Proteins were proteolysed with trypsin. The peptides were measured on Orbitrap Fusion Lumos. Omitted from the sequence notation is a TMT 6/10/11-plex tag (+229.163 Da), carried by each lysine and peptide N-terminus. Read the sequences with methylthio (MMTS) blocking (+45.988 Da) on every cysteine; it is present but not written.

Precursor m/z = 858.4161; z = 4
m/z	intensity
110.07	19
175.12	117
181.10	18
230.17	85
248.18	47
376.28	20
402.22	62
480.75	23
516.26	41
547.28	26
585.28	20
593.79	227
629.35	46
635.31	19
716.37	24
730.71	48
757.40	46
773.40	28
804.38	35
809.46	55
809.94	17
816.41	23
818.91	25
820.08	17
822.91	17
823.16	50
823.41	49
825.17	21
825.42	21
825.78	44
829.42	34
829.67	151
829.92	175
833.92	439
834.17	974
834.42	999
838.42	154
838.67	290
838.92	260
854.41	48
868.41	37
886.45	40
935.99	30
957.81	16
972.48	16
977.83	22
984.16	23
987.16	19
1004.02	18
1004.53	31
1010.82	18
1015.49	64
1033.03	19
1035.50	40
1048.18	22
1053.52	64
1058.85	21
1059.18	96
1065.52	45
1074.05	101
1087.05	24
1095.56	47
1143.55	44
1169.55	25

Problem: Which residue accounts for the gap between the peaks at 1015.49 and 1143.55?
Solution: The two peaks differ by 128.06; this matches glutamine (Q), residue mass 128.06.

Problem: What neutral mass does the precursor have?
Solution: 3429.635 Da; that is (m/z − 1.00728) times 4.

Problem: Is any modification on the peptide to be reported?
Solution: Yes, report phosphorylation on T17.

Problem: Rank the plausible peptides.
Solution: GDNLQEEQPKGSAGHGT[Phospho]PERQETAAER, 0.95

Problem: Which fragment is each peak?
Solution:
mz,ion
834.42,parent-H3PO4++++ 2nd isotope
834.17,parent-H3PO4++++ isotope
833.92,parent-H3PO4++++
593.79,y10++
175.12,y1
1074.05,b17-H3PO4++
230.17,intact tag
1015.49,b7
402.22,b2
1095.56,y19-H3PO4++
757.40,b5
629.35,b4
1143.55,b8
516.26,b3
886.45,b6
868.41,y17-H3PO4++
804.38,y7
1004.53,b15++ isotope
547.28,y5
1169.55,y10-NH3
480.75,y8++
585.28,y10-NH3++
110.07,H immonium
635.31,y11-H3PO4++
1004.02,b15++

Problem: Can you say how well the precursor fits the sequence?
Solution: Calculated m/z: 858.4152; error: +1.1 ppm.

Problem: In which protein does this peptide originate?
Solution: Xin actin-binding repeat-containing protein 1 (Xirp1, O70373), residues 751 to 777.